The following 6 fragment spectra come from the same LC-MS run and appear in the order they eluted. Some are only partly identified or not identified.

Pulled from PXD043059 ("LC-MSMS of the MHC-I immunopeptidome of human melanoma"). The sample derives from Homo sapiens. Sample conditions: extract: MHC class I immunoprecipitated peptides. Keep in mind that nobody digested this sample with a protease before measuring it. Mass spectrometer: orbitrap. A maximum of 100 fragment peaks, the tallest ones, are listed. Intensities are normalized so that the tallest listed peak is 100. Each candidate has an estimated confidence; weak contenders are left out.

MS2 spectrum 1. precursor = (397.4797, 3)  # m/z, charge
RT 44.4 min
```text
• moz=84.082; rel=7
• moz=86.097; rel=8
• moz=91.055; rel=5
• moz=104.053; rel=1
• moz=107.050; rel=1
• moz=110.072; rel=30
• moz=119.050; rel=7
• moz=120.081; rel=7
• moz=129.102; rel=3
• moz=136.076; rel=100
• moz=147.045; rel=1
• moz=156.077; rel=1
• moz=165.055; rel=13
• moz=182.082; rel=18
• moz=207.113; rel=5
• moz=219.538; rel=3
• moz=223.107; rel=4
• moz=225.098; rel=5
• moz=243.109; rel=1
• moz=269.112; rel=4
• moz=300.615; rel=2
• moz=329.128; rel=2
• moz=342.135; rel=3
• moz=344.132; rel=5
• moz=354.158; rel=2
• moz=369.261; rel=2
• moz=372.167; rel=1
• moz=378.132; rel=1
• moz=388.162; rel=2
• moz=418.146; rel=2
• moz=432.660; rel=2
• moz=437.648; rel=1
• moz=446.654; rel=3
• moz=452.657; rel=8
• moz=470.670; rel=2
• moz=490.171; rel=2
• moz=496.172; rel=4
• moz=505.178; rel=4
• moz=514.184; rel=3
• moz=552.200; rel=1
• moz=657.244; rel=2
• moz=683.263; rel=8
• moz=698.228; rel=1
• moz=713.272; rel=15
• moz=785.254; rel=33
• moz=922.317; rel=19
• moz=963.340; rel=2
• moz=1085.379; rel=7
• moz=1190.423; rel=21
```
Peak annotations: none
Match: no reliable match

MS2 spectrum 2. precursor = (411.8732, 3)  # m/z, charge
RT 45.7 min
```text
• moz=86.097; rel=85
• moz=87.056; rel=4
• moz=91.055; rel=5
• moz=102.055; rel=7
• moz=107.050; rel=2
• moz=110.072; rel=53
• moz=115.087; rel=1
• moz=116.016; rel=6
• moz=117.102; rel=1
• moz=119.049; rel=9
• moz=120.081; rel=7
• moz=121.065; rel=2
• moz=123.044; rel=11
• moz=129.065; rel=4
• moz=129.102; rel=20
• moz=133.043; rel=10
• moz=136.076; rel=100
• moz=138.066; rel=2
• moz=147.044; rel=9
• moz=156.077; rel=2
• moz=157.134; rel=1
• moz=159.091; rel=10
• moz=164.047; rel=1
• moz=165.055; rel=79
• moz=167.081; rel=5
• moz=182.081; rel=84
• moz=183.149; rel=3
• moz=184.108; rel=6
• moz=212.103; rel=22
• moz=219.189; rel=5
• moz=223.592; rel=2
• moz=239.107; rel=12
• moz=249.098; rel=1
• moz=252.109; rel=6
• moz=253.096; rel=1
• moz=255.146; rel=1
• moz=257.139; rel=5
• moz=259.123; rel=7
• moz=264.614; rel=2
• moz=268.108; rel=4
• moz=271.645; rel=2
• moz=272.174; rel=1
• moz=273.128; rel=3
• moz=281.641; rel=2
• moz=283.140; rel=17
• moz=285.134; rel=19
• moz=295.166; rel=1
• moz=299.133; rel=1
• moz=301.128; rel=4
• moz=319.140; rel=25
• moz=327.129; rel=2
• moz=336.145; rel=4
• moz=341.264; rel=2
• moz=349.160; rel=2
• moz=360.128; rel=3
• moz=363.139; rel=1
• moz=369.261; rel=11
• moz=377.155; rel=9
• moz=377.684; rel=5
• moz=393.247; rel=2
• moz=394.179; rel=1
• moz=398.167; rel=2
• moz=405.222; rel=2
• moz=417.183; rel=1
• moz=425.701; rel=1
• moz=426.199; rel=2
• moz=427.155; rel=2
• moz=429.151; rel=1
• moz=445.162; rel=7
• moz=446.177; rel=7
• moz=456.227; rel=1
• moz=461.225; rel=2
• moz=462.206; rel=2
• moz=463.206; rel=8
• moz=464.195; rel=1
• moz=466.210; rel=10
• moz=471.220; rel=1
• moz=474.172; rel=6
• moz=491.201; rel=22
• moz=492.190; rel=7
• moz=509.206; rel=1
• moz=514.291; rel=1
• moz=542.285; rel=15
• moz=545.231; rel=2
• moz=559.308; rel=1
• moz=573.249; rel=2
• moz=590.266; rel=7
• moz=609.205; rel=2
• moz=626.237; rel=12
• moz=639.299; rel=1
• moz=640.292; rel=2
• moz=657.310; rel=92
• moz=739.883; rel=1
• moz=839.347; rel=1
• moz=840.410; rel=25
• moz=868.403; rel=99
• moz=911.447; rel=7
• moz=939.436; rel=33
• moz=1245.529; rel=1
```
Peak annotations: 86.097 = immonium L/I | 87.056 = immonium N | 110.072 = immonium H | 120.081 = immonium F | 136.076 = immonium Y | 182.081 = y1 | 184.108 = PN-CO internal | 212.103 = PN internal | 257.139 = FH-CO internal | 271.645 = b4^2 | 283.140 = PNA internal | 285.134 = FH internal | 295.166 = y2 | 327.129 = DPN internal | 377.684 = b6^2 | 398.167 = DPNA internal | 405.222 = b3 | 425.701 = b7-H2O^2 | 426.199 = b7-NH3^2 | 461.225 = b8-H2O^2 | 514.291 = a4 | 542.285 = b4 | 639.299 = b5-H2O | 640.292 = b5-NH3 | 657.310 = b5 | 840.410 = a7 | 868.403 = b7 | 911.447 = a8 | 939.436 = b8
Match: RTFHDPNAIY
How sure: strong
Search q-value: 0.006

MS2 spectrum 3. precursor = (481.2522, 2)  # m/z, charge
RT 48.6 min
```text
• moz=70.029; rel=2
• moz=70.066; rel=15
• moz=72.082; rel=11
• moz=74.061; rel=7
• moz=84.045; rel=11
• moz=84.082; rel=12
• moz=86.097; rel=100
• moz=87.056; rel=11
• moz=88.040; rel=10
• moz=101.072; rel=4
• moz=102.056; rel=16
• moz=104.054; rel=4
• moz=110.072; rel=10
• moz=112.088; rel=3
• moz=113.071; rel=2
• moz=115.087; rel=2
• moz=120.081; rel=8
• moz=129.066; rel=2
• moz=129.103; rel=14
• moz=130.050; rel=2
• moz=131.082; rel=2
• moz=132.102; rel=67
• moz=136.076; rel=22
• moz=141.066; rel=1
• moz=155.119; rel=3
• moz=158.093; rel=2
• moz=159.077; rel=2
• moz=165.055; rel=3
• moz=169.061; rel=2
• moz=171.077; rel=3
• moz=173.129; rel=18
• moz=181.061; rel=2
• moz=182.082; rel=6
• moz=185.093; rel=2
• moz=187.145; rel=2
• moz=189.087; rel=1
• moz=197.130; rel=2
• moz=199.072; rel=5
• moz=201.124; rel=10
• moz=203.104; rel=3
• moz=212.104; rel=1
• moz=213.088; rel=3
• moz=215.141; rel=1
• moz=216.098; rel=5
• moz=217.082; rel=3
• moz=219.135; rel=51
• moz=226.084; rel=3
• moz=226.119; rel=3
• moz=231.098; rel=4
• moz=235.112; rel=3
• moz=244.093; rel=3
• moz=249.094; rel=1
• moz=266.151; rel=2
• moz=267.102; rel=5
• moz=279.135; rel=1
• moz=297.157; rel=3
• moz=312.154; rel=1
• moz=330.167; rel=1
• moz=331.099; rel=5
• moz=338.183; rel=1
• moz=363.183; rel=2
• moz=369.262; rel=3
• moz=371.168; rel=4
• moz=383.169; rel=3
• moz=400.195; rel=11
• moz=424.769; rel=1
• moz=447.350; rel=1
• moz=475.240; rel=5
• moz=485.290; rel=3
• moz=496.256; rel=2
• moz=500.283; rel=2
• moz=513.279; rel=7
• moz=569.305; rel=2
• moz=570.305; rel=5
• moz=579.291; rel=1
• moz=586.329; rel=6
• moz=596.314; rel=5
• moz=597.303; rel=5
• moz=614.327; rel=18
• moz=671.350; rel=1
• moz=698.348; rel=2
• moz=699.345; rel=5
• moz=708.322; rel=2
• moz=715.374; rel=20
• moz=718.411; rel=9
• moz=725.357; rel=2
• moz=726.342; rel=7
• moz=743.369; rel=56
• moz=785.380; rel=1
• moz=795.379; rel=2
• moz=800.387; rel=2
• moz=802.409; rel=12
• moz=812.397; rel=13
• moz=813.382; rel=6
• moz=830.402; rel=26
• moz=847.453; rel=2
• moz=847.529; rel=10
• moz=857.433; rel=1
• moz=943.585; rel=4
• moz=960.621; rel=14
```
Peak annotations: 74.061 = immonium T | 84.045 = immonium E-H2O | 86.097 = immonium L/I | 87.056 = a1 | 102.056 = immonium E | 112.088 = immonium R-NH3 | 132.102 = y1 | 187.145 = LT-CO internal | 189.087 = ES-CO internal | 197.130 = LT-H2O internal | 199.072 = ES-H2O internal | 201.124 = y2-H2O | 203.104 = TE-CO internal | 213.088 = TE-H2O internal | 215.141 = LT internal | 216.098 = a2 | 217.082 = ES internal | 219.135 = y2 | 226.084 = b2-H2O | 231.098 = TE internal | 244.093 = b2 | 330.167 = y3-H2O | 363.183 = b6-H2O^2 | 383.169 = b3-NH3 | 400.195 = b3 | 496.256 = b4-NH3 | 500.283 = ERLT internal | 513.279 = b4 | 586.329 = a5 | 596.314 = b5-H2O | 597.303 = b5-NH3 | 614.327 = b5 | 715.374 = a6 | 718.411 = y6 | 725.357 = b6-H2O | 726.342 = b6-NH3 | 743.369 = b6 | 802.409 = a7 | 812.397 = b7-H2O | 813.382 = b7-NH3 | 830.402 = b7 | 847.453 = y7
Match: NERLTESL
How sure: strong
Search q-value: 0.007

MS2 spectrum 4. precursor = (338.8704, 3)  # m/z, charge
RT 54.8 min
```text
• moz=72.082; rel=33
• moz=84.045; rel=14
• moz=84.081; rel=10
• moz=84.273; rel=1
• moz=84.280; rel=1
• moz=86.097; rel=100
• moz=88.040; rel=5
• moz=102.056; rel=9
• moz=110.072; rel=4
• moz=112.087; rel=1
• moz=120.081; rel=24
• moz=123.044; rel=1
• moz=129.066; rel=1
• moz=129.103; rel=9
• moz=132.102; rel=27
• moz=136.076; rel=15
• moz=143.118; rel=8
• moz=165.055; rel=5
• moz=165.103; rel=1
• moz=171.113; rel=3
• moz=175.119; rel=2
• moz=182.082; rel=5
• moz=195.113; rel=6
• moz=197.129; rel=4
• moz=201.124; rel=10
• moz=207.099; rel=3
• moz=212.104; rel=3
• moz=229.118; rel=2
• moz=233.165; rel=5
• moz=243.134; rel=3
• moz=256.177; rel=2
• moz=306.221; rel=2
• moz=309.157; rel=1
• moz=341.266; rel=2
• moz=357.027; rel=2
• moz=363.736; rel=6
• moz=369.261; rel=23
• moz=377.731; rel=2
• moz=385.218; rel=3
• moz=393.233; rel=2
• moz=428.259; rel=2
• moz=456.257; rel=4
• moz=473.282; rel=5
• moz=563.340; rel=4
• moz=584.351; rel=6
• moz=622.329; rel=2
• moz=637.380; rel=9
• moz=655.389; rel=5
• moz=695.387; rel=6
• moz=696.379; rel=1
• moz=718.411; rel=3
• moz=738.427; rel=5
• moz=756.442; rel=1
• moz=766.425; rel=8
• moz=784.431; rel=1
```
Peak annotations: 72.082 = immonium V | 84.045 = immonium E-H2O | 84.081 = immonium K-NH3 | 86.097 = immonium L/I | 88.040 = a1 | 102.056 = immonium E | 112.087 = immonium R-NH3 | 132.102 = y1 | 143.118 = AV-CO internal | 171.113 = AV internal | 201.124 = a2 | 229.118 = b2 | 243.134 = y2-H2O | 377.731 = b7^2 | 385.218 = b3 | 428.259 = a4 | 456.257 = b4 | 584.351 = b5 | 637.380 = b6-H2O | 655.389 = b6
Match: DLRAKAVEL
How sure: very strong
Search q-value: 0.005

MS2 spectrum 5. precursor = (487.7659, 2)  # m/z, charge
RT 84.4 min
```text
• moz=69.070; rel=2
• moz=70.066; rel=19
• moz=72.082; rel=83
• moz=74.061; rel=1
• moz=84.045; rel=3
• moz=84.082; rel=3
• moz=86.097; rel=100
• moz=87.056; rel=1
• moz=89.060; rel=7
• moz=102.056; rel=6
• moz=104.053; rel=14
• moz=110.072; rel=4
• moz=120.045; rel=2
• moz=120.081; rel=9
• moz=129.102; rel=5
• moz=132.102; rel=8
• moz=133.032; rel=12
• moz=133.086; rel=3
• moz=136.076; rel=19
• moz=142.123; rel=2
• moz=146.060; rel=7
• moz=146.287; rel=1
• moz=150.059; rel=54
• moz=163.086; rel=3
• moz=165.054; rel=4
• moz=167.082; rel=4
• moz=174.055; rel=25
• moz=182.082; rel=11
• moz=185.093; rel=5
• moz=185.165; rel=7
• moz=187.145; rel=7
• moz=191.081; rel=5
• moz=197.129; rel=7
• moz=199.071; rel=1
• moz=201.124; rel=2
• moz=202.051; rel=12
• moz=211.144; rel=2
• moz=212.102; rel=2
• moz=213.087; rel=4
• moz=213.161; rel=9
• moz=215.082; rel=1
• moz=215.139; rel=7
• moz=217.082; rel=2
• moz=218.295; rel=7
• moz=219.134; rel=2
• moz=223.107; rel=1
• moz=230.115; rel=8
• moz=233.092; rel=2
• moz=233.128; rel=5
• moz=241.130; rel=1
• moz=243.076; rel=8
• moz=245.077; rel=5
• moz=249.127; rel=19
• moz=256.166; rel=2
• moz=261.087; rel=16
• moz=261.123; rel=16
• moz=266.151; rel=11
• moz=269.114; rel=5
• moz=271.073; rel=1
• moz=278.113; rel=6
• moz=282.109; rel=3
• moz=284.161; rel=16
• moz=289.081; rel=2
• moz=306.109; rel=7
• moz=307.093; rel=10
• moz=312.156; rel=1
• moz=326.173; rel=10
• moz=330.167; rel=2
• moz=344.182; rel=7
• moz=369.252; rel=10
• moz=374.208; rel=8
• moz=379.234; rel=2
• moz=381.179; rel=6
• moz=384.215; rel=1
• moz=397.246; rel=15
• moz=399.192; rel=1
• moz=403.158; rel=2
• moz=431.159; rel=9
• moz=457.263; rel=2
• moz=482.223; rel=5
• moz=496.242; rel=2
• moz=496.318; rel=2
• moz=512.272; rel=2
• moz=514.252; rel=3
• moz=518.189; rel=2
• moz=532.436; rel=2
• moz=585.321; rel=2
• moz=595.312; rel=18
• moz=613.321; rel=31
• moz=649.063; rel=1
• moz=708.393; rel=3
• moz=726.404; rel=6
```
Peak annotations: 70.066 = immonium P | 72.082 = immonium V | 74.061 = immonium T | 86.097 = immonium L/I | 104.053 = immonium M | 150.059 = y1 | 167.082 = PS-H2O internal | 185.093 = PS internal | 185.165 = VI-CO internal | 187.145 = a2 | 197.129 = b2-H2O | 199.071 = TD-H2O internal | 213.087 = DP internal | 213.161 = VI internal | 215.139 = b2 | 217.082 = TD internal | 249.127 = y2 | 266.151 = PSV-H2O internal | 284.161 = PSV internal | 312.156 = b3-H2O | 330.167 = b3 | 397.246 = PSVI internal | 496.242 = b5-H2O | 514.252 = b5 | 585.321 = a6 | 595.312 = b6-H2O | 613.321 = b6 | 708.393 = b7-H2O | 726.404 = b7
Match: ITDPSVIVM
How sure: strong
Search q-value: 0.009

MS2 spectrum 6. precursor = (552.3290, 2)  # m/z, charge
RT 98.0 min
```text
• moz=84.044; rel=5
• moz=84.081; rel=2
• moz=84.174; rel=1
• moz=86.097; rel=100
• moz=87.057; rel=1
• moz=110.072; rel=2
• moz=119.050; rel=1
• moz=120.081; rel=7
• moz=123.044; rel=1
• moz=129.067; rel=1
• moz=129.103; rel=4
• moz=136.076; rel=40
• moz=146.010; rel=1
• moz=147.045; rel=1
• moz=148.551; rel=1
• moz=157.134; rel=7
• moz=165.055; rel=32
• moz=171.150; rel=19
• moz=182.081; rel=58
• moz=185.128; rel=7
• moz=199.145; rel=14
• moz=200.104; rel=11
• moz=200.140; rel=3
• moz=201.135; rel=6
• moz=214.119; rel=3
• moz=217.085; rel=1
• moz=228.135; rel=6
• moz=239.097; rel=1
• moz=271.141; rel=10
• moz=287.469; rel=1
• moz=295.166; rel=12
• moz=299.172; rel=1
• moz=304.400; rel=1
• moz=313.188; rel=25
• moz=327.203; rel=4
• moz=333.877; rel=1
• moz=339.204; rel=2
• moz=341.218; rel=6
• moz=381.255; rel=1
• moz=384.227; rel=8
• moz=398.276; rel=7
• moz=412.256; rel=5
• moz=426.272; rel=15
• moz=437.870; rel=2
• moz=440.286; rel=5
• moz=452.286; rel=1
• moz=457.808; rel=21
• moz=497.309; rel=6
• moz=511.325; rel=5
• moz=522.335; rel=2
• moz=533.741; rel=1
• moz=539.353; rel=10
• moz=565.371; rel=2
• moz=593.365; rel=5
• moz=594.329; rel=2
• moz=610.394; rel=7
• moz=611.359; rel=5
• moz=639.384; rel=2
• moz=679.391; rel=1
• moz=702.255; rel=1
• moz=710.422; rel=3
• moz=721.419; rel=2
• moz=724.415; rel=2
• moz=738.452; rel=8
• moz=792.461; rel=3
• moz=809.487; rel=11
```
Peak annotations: 84.044 = immonium Q-NH3 | 86.097 = immonium L/I | 87.057 = immonium N | 136.076 = immonium Y | 157.134 = LA-CO internal | 171.150 = a2 | 182.081 = y1 | 185.128 = LA internal | 199.145 = b2 | 200.104 = AQ internal | 200.140 = NI-CO internal | 214.119 = VN internal | 228.135 = NI internal | 271.141 = AQA internal | 295.166 = y2 | 313.188 = b3 | 327.203 = VNI internal | 341.218 = NIL internal | 384.227 = LAQA internal | 398.276 = a4 | 412.256 = NILA internal | 426.272 = b4 | 440.286 = VNIL internal | 522.335 = b5-NH3 | 539.353 = b5 | 593.365 = b6-NH3 | 610.394 = b6 | 721.419 = b7-NH3 | 738.452 = b7 | 792.461 = b8-NH3 | 809.487 = b8
Match: VVNILAQALY
How sure: very strong
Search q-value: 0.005